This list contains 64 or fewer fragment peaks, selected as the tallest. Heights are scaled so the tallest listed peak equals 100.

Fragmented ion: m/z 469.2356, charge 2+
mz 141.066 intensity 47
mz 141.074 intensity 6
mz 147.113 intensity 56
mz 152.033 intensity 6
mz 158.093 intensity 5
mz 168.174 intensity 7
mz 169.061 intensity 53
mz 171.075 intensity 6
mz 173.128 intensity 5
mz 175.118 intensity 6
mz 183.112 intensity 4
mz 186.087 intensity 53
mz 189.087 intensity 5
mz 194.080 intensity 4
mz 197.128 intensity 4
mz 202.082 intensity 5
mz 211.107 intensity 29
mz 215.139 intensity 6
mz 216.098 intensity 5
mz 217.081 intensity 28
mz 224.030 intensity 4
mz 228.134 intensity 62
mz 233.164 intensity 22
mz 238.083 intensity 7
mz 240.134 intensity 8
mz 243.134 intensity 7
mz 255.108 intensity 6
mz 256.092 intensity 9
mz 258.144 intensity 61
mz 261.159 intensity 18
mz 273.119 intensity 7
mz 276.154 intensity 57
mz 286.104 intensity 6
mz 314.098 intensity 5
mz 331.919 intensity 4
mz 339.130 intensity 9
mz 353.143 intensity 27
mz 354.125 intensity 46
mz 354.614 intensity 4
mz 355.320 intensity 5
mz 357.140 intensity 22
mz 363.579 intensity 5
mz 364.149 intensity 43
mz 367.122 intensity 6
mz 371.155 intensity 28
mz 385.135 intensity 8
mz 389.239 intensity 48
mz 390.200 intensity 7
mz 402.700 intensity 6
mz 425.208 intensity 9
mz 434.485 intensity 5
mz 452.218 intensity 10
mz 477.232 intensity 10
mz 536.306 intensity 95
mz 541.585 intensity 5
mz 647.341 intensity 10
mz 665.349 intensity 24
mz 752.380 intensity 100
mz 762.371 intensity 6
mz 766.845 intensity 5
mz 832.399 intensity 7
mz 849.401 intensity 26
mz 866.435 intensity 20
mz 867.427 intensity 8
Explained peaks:
| m/z | ion |
|---|---|
| 147.113 | y1 +K |
| 276.154 | y2 +E |
| 389.239 | y3 +L |
| 536.306 | y4 +F |
| 665.349 | y5 +E |
| 752.380 | y6 +S |
| 186.087 | b2 +AN |
| 273.119 | b3 +S |
| 258.144 | y2-H2O |
| 647.341 | y5-H2O |
| 849.401 | y7-NH3 |
| 169.061 | b2-NH3 |
| 255.108 | b3-H2O |
| 256.092 | b3-NH3 |
| 385.135 | b4-NH3 |
| 158.093 | a2 |
| 189.087 | internal-SE-CO |
| 202.082 | internal-NS |
| 215.139 | internal-LE-CO |
| 217.081 | internal-SE |
| 233.164 | internal-FL-CO |
| 243.134 | internal-LE |
| 261.159 | internal-FL |
| 364.149 | internal-SEF |
| 390.200 | internal-EFL |
| 477.232 | internal-SEFL |
Interpretation: ANSEFLEK
Conf.: very strong
Mods: none | Monoisotopic mass: 936.4553 Da | Precursor error: +1.5 ppm | Observed mass: 936.457 Da

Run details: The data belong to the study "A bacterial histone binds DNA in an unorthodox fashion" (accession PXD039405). Sample conditions: organism: Bdellovibrio bacteriovorus; material: cells; extract: whole cell extract; method: Q Exactive, HCD, 120 min gradient. The peptides result from digestion with trypsin. The fragmentation method was HCD.